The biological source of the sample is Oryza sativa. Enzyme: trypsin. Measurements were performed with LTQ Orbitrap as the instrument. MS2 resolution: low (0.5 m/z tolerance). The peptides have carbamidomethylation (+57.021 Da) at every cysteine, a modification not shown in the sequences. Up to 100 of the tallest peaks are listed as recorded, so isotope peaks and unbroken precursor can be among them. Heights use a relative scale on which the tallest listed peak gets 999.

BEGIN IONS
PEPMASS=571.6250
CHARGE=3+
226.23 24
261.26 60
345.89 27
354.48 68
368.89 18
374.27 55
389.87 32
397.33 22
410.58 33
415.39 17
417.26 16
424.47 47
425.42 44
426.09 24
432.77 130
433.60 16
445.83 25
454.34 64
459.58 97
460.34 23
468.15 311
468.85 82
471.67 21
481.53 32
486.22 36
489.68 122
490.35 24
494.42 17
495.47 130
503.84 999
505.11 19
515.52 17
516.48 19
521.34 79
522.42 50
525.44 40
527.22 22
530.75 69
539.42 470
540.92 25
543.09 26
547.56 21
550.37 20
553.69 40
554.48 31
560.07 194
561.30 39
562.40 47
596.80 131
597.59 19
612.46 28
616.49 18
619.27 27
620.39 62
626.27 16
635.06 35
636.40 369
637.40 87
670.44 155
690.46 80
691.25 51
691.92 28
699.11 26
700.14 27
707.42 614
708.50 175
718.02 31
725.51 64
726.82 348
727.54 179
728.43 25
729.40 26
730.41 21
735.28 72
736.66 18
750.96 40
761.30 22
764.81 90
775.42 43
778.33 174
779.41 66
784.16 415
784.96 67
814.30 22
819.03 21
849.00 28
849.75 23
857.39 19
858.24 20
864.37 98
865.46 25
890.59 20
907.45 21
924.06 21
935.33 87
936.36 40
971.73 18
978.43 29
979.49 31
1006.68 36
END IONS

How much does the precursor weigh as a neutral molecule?
In daltons, 1711.853, from (m/z − 1.00728) × 3.

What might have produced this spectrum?
1. ANLEHAVEAAADFLNK, probability 0.99

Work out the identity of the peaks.
y3 = 374.27, b8^2 = 432.77, b9-H2O^2 or b9-NH3^2 = 459.58, b9^2 = 468.15, y9^2 = 489.68, b10^2 = 503.84, y4 = 521.34, y10^2 or b11^2 = 539.42, b12^2 = 596.80, y5 or b6 = 636.40, b13^2 = 670.44, y6-NH3 = 690.46, y6 = 707.42, y6 13C = 708.50, b14^2 = 726.82, b7 = 735.28, y14^2 = 764.81, y7 = 778.33, y7 13C = 779.41, b15^2 = 784.16, b8 = 864.37, b8 13C = 865.46, b9 = 935.33, b9 13C = 936.36, y9 = 978.43

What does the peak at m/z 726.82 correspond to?
The ion observed at m/z 726.82 is b14^2. It represents the first 14 residues (ANLEHAVEAAADFL), charge 2+.

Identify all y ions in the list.
y3, y4, y6, y7, y9 and y14.